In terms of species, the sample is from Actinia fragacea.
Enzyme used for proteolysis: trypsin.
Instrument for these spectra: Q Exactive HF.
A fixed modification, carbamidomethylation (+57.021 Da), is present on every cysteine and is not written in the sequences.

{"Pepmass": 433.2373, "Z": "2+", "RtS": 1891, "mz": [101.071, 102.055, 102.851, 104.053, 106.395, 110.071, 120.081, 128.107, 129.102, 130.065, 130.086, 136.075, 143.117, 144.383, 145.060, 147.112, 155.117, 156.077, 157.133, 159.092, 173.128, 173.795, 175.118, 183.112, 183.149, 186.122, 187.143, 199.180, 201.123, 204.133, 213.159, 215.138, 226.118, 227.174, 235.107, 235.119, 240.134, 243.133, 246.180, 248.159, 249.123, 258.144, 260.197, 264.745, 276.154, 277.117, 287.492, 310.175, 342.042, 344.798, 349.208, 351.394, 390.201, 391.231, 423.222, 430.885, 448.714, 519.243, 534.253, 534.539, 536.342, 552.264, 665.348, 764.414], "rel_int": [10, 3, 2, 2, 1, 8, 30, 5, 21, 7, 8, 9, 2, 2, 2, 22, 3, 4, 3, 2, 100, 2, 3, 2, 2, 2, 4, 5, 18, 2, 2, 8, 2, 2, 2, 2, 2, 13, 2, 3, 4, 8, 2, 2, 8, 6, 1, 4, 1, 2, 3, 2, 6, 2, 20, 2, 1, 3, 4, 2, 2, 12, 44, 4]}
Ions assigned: a2+ at 173.128 | y5+ at 665.348 | immonium F at 120.081 | y1+ at 147.112 | y1-H2O+ at 129.102 | y3+ at 423.222 | b2+ at 201.123 | internal LE at 243.133 | y4+ at 552.264 | y2-H2O+ at 258.144 | y1-NH3+ at 130.086 | y2+ at 276.154 | internal LE-CO at 215.138 | internal LEF at 390.201 | internal EF at 277.117 | internal EF-CO at 249.123 | y6+ at 764.414 | y4-H2O+ at 534.253 | immonium E at 102.055 | internal LEFE at 519.243 | b2-H2O+ at 183.112 | internal VL at 213.159
Peptide: TVLEFEK
P(correct): 0.99
Lower-ranked matches: none
Mods: none; Molecular formula: C40H64N8O13; Explained intensity: 74%; Bond coverage: 6 of 6; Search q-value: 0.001; Neutral mass: 864.460 Da